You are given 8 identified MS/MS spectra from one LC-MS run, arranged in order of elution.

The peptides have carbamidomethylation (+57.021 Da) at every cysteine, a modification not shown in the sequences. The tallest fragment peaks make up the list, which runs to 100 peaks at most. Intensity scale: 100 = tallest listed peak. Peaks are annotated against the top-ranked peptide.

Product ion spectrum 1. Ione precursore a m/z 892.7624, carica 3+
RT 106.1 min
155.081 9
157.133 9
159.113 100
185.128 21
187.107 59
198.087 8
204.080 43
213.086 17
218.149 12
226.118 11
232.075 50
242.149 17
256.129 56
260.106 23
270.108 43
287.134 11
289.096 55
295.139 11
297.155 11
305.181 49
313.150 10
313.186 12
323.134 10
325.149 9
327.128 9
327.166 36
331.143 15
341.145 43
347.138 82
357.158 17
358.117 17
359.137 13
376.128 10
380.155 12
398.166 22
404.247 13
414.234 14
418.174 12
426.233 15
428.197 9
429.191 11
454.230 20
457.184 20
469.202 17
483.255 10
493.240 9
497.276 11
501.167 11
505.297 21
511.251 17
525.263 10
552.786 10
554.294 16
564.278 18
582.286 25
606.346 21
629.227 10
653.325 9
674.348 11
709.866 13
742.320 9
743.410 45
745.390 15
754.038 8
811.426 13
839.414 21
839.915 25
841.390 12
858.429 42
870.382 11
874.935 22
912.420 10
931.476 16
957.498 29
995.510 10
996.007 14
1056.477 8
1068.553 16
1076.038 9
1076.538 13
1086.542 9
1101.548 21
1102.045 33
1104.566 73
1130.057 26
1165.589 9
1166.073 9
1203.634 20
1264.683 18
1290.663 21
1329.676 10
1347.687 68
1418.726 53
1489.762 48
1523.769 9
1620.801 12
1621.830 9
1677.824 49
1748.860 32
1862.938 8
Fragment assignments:
218.149	y(2)
305.181	y(3)
404.247	y(4)
505.297	y(5)
606.346	y(6)
743.410	y(7)
858.429	y(8)
957.498	y(9)
1104.566	y(10)
552.786	y(10)++
1203.634	y(11)
1290.663	y(12)
1347.687	y(13)
674.348	y(13)++
1418.726	y(14)
709.866	y(14)++
1489.762	y(15)
745.390	y(15)++
1620.801	y(16)
1677.824	y(17)
839.414	y(17)++
1748.860	y(18)
874.935	y(18)++
931.476	y(19)++
995.510	y(21)++
1101.548	y(23)++
1130.057	y(24)++
187.107	b(2)
347.138	b(3)
418.174	b(4)
1056.477	b(12)
1329.676	y(13)-H2O
457.184	b(5)-H2O
159.113	a(2)
155.081	internal-GP
157.133	internal-AL-CO
185.128	internal-AL
204.080	internal-CA-CO
213.086	internal-PD
226.118	internal-AGP
232.075	internal-CA
242.149	internal-GAL
260.106	internal-VC
270.108	internal-GPD
287.134	internal-AAGS
289.096	internal-CAG
313.186	internal-GALA
327.128	internal-GPDG
331.143	internal-VCA
341.145	internal-AGPD
454.230	internal-PDGAL
525.263	internal-PDGALA
839.915	y(17)++ isotope
996.007	y(21)++ isotope
1102.045	y(23)++ isotope
Leading candidate: SVCAGPDGALAGMAAGSVFVDHTTVSAK
Estimated probability: 99%
Formula: C113H182N32O39S2 | Protein's organism: Ruegeria pomeroyi | Measured neutral mass: 2675.265 Da

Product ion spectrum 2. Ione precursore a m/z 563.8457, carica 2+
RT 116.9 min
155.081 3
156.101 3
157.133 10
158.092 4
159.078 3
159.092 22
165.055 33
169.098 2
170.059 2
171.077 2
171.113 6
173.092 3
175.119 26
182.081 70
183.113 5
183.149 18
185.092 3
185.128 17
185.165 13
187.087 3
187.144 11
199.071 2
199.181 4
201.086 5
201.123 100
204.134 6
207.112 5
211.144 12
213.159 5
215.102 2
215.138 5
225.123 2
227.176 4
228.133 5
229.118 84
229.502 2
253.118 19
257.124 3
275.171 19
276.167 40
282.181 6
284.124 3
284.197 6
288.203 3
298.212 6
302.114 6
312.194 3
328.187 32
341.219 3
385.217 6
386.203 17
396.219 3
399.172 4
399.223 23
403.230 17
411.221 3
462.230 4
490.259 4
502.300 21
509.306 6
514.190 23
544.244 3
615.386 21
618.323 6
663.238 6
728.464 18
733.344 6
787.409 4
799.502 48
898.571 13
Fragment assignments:
204.134	y(2)
275.171	y(3)
403.230	y(4)
502.300	y(5)
615.386	y(6)
728.464	y(7)
799.502	y(8)
898.571	y(9)
229.118	b(2)
328.187	b(3)
399.223	b(4)
385.217	y(4)-H2O
386.203	y(4)-NH3
201.123	a(2)
157.133	internal-AI-CO
171.113	internal-VA
185.128	internal-AI
185.165	internal-LV-CO
199.181	internal-IL-CO
213.159	internal-LV
227.176	internal-IL
228.133	internal-VQ
257.124	internal-QAG
284.197	internal-LVA
298.212	internal-AIL
341.219	internal-LVQ
Leading candidate: DLVAILVQAGK
Estimated probability: 99%
Formula: C51H91N13O15 | Protein's organism: Ruegeria pomeroyi | Measured neutral mass: 1125.677 Da

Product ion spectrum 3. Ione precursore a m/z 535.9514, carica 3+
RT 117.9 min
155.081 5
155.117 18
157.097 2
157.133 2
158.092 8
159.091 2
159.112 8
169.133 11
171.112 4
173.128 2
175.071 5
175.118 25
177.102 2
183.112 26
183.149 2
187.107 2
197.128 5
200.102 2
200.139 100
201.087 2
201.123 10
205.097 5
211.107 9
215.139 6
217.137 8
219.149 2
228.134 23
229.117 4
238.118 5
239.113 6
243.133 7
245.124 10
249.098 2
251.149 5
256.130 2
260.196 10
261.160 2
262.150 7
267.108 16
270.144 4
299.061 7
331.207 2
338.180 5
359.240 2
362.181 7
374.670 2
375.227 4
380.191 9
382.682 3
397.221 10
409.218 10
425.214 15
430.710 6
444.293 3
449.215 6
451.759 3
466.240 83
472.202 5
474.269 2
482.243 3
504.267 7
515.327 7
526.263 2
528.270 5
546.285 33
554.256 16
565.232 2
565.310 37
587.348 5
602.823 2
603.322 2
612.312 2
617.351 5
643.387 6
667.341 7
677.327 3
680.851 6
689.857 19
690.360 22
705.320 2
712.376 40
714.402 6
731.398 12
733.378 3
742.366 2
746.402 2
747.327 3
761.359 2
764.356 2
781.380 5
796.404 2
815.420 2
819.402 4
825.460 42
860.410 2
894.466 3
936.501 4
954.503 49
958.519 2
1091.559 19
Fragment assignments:
175.118	y(1)
262.150	y(2)
409.218	y(3)
466.240	y(4)
565.310	y(5)
712.376	y(6)
825.460	y(7)
954.503	y(8)
1091.559	y(9)
546.285	y(9)++
602.823	y(10)++
689.857	y(12)++
746.402	y(13)++
228.134	b(2)
781.380	b(7)
894.466	b(8)
158.092	y(1)-NH3
245.124	y(2)-NH3
449.215	y(4)-NH3
680.851	y(12)-H2O++
211.107	b(2)-NH3
764.356	b(7)-NH3
382.682	b(7)-NH3++
200.139	a(2)
157.097	internal-VG
173.128	internal-LS-CO
177.102	internal-GF-CO
183.112	internal-LS-H2O
201.123	internal-LS
205.097	internal-GF
215.139	internal-EL-CO
239.113	internal-HE-CO
243.133	internal-EL
249.098	internal-HE-H2O
251.149	internal-LH
261.160	internal-LF
267.108	internal-HE
338.180	internal-SLH
362.181	internal-LHE-H2O
380.191	internal-LHE
425.214	internal-SSLH
603.322	y(10)++ isotope
690.360	y(12)++ isotope
Leading candidate: NLSSLHELFVGFSR
Estimated probability: 99%
Formula: C73H112N20O21 | Protein's organism: Ruegeria pomeroyi | Measured neutral mass: 1604.832 Da
Probably mixed in: SSLDDAEAVAQALGVR, 3+, precursor 534.61. Ions: b(2) 175.071, y(3) 331.207, y(4) 444.293, y(5) 515.327, y(6) 643.387

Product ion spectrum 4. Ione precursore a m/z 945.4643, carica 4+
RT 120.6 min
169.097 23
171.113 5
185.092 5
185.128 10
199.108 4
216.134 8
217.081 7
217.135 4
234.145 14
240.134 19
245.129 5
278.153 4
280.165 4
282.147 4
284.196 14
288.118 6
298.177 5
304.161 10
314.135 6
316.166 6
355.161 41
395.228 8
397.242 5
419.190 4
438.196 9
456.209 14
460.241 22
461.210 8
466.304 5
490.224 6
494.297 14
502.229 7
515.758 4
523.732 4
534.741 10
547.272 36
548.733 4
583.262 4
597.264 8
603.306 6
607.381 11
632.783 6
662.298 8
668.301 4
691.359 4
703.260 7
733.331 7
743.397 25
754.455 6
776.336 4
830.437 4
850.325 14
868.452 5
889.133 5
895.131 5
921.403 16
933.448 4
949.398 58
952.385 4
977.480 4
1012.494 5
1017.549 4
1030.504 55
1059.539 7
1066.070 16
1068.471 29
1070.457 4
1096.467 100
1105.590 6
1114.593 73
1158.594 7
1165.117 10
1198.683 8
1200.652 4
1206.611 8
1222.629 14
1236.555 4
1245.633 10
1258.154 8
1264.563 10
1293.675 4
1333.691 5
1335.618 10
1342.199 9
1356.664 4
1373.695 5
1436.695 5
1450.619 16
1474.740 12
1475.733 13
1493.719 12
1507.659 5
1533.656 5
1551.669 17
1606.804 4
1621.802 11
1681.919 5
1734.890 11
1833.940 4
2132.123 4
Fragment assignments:
234.145	y(2)
460.241	y(4)
547.272	y(5)
662.298	y(6)
733.331	y(7)
933.448	y(9)
1030.504	y(10)
515.758	y(10)++
1158.594	y(11)
1245.633	y(12)
1373.695	y(13)
1474.740	y(14)
1621.802	y(15)
1734.890	y(16)
1833.940	y(17)
1017.549	y(19)++
1066.070	y(20)++
1114.593	y(21)++
743.397	y(21)+++
1165.117	y(22)++
1222.629	y(23)++
1258.154	y(24)++
1293.675	y(25)++
1342.199	y(26)++
895.131	y(26)+++
703.260	b(7)
850.325	b(8)
949.398	b(9)
1096.467	b(10)
548.733	b(10)++
597.264	b(11)++
1264.563	b(12)
632.783	b(12)++
668.301	b(13)++
1450.619	b(14)
1551.669	b(15)
776.336	b(15)++
216.134	y(2)-H2O
1012.494	y(10)-H2O
1356.664	y(13)-NH3
1105.590	y(21)-H2O++
1333.691	y(26)-NH3++
1533.656	b(15)-H2O
921.403	a(9)
1068.471	a(10)
1236.555	a(12)
169.097	internal-PA
171.113	internal-TP-CO
185.092	internal-PS
185.128	internal-LA
199.108	internal-TP
217.081	internal-DT
217.135	internal-FP-CO
240.134	internal-PAA
245.129	internal-FP
280.165	internal-PSL-H2O
282.147	internal-PPS
288.118	internal-ADT
298.177	internal-PSL
314.135	internal-DTP
316.166	internal-FPA
355.161	internal-PAAD
395.228	internal-PPSL
397.242	internal-PSLV
456.209	internal-PAADT
494.297	internal-PPSLV
607.381	internal-PPSLVL
1475.733	y(14) isotope
Leading candidate: GSDGDRDFVFPAADTPPSLVLFTQSKPSLADSPESK
Estimated probability: 99%
Formula: C167H256N42O58 | Protein's organism: Ruegeria pomeroyi | Measured neutral mass: 3777.828 Da

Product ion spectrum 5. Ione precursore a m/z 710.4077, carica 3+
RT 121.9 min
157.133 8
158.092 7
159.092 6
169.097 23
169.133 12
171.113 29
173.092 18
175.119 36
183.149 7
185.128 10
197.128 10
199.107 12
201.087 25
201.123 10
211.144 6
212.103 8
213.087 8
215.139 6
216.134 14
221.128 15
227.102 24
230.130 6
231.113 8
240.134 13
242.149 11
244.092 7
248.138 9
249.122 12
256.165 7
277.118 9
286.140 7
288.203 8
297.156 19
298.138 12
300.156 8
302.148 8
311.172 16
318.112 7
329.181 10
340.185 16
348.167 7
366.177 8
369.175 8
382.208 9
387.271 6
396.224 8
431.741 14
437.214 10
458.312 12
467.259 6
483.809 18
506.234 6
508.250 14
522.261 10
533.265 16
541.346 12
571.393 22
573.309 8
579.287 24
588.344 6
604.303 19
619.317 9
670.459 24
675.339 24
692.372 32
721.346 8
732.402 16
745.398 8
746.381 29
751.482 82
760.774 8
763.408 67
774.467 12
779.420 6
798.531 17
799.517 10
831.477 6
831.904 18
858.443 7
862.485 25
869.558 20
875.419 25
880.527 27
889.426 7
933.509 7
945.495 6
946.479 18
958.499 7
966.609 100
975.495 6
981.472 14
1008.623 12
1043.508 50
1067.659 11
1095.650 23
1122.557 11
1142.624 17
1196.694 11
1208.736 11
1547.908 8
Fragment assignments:
175.119	y(1)
288.203	y(2)
387.271	y(3)
458.312	y(4)
571.393	y(5)
670.459	y(6)
869.558	y(8)
966.609	y(9)
483.809	y(9)++
1067.659	y(10)
1196.694	y(11)
366.177	b(3)
437.214	b(4)
508.250	b(5)
579.287	b(6)
692.372	b(7)
763.408	b(8)
382.208	b(8)++
862.485	b(9)
431.741	b(9)++
933.509	b(10)
467.259	b(10)++
158.092	y(1)-NH3
348.167	b(3)-H2O
745.398	b(8)-H2O
201.123	a(2)
242.149	internal-AVA
256.165	internal-AAL
297.156	internal-PAQ
300.156	internal-VAE
396.224	internal-PAQV
Leading candidate: EVHAAALAVAETPAQVIAVLR
Estimated probability: 99%
Formula: C95H161N27O28 | Protein's organism: Ruegeria pomeroyi | Measured neutral mass: 2128.201 Da
Probably mixed in: ATFENPGDHVLLPEIISKEPLGPLVR, 4+, precursor 711.14. Ions: b(2) 173.092, y(5) 541.346, y(7) 751.482, y(8) 880.527, y(9) 1008.623, y(10) 1095.650, y(11) 1208.736, y(14) 1547.908

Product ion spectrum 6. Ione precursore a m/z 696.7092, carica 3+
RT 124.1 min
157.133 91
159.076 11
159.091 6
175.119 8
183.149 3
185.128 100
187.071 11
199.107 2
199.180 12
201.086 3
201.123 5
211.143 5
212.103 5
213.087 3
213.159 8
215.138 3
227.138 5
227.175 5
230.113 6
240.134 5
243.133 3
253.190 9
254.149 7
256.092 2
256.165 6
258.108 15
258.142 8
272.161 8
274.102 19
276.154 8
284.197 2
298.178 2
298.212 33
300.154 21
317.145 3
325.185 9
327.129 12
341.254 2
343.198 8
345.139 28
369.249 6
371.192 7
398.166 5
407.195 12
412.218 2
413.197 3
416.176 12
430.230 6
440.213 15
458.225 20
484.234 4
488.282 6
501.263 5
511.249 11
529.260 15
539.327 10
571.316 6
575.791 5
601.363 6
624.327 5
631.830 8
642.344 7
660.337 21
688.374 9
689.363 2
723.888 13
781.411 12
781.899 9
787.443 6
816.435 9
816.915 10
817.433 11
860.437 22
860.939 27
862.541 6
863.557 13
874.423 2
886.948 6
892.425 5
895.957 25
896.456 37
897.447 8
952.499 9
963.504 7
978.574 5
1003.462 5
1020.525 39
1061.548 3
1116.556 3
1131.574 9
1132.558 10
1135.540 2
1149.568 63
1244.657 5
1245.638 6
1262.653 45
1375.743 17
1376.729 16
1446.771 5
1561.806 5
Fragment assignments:
276.154	y(2)
407.195	y(3)
660.337	y(6)
816.435	y(7)
963.504	y(8)
1020.525	y(9)
1149.568	y(10)
1262.653	y(11)
631.830	y(11)++
1375.743	y(12)
688.374	y(12)++
1446.771	y(13)
723.888	y(13)++
1561.806	y(14)
816.915	y(15)++
860.437	y(16)++
895.957	y(17)++
952.499	y(18)++
185.128	b(2)
298.212	b(3)
369.249	b(4)
642.344	b(7)
258.142	y(2)-H2O
886.948	y(17)-H2O++
624.327	b(7)-H2O
157.133	a(2)
341.254	a(4)
159.076	internal-AS
187.071	internal-AD
199.180	internal-LI-CO
212.103	internal-ASA-H2O
215.138	internal-IE-CO
227.175	internal-LI
230.113	internal-ASA
243.133	internal-IE
254.149	internal-PGV
256.092	internal-SAD-H2O
258.108	internal-ADA
272.161	internal-IAS
274.102	internal-SAD
300.154	internal-DAL
343.198	internal-IASA
345.139	internal-ASAD
371.192	internal-ADAL
860.939	y(16)++ isotope
896.456	y(17)++ isotope
Leading candidate: ALIASADALIEGFRPGVMEK
Estimated probability: 99%
Formula: C93H154N24O28S | Protein's organism: Ruegeria pomeroyi | Measured neutral mass: 2087.106 Da

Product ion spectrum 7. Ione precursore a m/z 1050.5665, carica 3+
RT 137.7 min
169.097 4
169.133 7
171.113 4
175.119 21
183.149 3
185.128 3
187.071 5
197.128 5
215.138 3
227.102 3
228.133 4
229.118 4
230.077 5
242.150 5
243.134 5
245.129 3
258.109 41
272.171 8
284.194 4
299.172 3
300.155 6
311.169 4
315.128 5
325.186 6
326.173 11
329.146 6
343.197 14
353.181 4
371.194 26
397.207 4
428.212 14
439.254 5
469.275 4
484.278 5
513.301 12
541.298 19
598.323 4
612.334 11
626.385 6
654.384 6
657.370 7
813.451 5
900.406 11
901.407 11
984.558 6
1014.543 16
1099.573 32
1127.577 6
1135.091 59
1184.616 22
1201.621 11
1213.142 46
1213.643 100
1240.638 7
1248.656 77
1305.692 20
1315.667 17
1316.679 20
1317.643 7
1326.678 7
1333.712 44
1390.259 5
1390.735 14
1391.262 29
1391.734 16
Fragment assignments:
175.119	y(1)
657.370	y(7)
1099.573	y(22)++
1135.091	y(23)++
1184.616	y(24)++
1213.142	y(25)++
1248.656	y(26)++
1333.712	y(28)++
1390.259	y(29)++
258.109	b(3)
371.194	b(4)
484.278	b(5)
541.298	b(6)
654.384	b(7)
353.181	b(4)-H2O
343.197	a(4)
513.301	a(6)
626.385	a(7)
171.113	internal-LG
185.128	internal-IA
187.071	internal-GE
215.138	internal-EI-CO
228.133	internal-AGV
229.118	internal-EV
242.150	internal-GIA
243.134	internal-EI
299.172	internal-GIAG
300.155	internal-GEI
1213.643	y(25)++ isotope
Leading candidate: AGEILGIAGVAGNGQSELLEVLGGMRPGSGAIR
Estimated probability: 90%
Formula: C134H229N41O44S | Protein's organism: Ruegeria pomeroyi | Measured neutral mass: 3148.678 Da

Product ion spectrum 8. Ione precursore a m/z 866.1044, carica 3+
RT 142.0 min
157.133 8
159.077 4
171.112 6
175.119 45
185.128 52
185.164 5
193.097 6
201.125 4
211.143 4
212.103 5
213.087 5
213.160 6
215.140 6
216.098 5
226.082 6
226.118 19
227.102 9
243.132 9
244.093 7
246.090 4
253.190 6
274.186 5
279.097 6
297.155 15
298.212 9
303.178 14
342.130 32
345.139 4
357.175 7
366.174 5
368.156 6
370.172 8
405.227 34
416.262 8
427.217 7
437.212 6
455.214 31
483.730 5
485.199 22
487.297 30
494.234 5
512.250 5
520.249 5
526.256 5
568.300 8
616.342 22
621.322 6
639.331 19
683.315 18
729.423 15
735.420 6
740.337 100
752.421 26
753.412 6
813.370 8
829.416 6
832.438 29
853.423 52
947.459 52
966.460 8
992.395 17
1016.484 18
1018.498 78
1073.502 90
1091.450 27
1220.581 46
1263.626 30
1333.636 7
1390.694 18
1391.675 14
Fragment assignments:
175.119	y(1)
274.186	y(2)
405.227	y(3)
520.249	y(4)
683.315	y(5)
740.337	y(6)
853.423	y(7)
427.217	y(7)++
1016.484	y(8)
1073.502	y(9)
1220.581	y(10)
1333.636	y(11)
1390.694	y(12)
185.128	b(2)
298.212	b(3)
639.331	b(6)
752.421	b(7)
621.322	b(6)-H2O
157.133	a(2)
159.077	internal-AS
171.112	internal-GL
211.143	internal-LP
216.098	internal-SAG
226.118	internal-PQ
227.102	internal-PE
279.097	internal-YD
297.155	internal-PQA
342.130	internal-PED
455.214	internal-LPED
512.250	internal-PQASAG
Leading candidate: IALPEDLPQASAGLFGYLGYDMVR
Estimated probability: 99%
Formula: C119H182N28O35S | Protein's organism: Ruegeria pomeroyi | Measured neutral mass: 2595.291 Da

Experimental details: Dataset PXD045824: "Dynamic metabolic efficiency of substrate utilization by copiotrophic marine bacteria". The study covers Alteromonas macleodii and Ruegeria pomeroyi DSS-3. Sample conditions: strain: DSS-3; material: cells; medium: acetate. The proteins had been digested by trypsin. Instrument: Orbitrap Fusion.